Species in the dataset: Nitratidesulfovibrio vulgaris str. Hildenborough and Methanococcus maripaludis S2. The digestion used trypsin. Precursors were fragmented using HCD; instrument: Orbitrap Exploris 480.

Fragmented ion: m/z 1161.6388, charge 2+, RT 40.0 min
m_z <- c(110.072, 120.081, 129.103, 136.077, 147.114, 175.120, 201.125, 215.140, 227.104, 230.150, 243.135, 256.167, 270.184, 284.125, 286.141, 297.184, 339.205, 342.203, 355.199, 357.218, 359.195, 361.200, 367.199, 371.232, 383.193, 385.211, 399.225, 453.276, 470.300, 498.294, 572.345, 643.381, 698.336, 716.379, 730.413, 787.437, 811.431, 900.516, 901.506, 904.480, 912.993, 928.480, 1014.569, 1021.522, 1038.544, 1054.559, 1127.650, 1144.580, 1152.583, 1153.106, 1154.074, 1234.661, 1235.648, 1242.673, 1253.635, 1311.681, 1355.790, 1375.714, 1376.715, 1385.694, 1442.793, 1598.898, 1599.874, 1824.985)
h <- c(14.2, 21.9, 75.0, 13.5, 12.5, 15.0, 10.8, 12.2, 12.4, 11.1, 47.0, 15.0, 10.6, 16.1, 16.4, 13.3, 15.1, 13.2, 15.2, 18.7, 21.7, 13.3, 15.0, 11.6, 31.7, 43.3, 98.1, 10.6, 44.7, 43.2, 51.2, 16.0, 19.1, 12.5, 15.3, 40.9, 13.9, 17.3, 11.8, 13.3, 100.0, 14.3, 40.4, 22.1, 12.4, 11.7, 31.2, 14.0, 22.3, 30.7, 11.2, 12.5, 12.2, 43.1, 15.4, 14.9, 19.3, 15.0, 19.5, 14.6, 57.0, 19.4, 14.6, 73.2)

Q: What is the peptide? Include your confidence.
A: IEVGVPEGVSIDINLGSAPNTIK
Estimated confidence: confident, 99%

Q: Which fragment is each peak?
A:
ion	m/z
y1-H2O	129.103
y1	147.114
internal-SI	201.125
a2	215.140
internal-PE	227.104
b2	243.135
internal-VGV	256.167
internal-PEG	284.125
internal-EVG	286.141
b3	342.203
internal-GVSI	357.218
a4	371.232
internal-GVPE	383.193
internal-EVGV	385.211
b4	399.225
a5	470.300
b5	498.294
y5	572.345
y6	643.381
y7	730.413
y8	787.437
y9	900.516
y18-NH3^2	904.480
y18^2	912.993
y10	1014.569
y11	1127.650
y12	1242.673
y14	1442.793
y16	1598.898
y18	1824.985

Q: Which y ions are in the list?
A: y1, y5, y6, y7, y8, y9, y10, y11, y12, y14, y16 and y18.

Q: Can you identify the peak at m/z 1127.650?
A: The ion y11 gives the peak at m/z 1127.650; it corresponds to the last 11 residues (INLGSAPNTIK), charge 1+.

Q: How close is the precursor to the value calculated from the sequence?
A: Taking 1161.6312 as the calculated m/z, the error equals +6.5 ppm.

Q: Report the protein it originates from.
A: Large ribosomal subunit protein uL13 (rpl13, Q6LXM6, Methanococcus maripaludis), residues 100 to 122.